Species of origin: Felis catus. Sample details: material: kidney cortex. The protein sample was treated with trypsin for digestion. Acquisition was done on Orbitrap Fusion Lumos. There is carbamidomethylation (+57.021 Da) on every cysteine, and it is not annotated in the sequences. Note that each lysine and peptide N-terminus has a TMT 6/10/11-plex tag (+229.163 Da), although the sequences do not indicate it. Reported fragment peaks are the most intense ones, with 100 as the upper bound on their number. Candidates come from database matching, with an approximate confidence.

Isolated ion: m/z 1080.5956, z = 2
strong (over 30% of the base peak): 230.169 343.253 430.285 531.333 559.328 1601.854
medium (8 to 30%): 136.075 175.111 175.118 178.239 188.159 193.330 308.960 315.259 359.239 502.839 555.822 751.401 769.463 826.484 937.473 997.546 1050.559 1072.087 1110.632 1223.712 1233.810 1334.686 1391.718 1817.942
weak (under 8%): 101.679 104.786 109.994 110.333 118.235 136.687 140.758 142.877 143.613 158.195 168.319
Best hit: LSEPLGGNLLGEYTQLAR (near certain)
Molecular formula: C93[13C]4H159N24[15N]O30
Matched intensity: 81%
Cleavages seen: 11 of 17
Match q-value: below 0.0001
Protein match: CN hydrolase domain-containing protein (NIT1, A0ABI7YBL3)
Location: 102-119
Organism: Felis catus
Residues the ladder does not order: P4-L5, G7-N8, G11-E12, Y13-Q15, L16-A17
Peak annotations: 136.075: immonium Y; 175.118: y1; 230.169: whole tag; 315.259: a1; 343.253: b1; 359.239: y3; 430.285: b2; 531.333: a3; 559.328: b3; 751.401: y6; 769.463: b5; 826.484: b6; 937.473: y8; 997.546: b8; 1050.559: y9; 1072.087: parent-NH3++; 1110.632: b9; 1223.712: b10; 1334.686: y12; 1391.718: y13; 1601.854: y15; 1817.942: y17